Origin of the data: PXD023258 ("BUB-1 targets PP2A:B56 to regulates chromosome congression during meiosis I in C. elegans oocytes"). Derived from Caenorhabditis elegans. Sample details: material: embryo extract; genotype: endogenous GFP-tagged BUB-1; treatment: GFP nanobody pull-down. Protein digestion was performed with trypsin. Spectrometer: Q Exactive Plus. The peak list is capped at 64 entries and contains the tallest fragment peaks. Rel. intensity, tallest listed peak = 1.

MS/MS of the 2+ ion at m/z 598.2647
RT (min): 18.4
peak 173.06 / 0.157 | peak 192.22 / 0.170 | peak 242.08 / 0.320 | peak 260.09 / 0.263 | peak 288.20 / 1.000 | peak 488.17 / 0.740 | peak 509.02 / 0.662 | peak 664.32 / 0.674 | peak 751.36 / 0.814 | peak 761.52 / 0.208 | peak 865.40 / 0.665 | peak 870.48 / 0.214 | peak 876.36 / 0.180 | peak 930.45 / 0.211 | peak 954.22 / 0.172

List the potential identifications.
- GDSANSSSSDIR (confidence 99%)

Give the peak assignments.
173.06 (b2), 242.08 (b3-H2O), 260.09 (b3), 288.20 (y2), 664.32 (y6), 751.36 (y7), 865.40 (y8)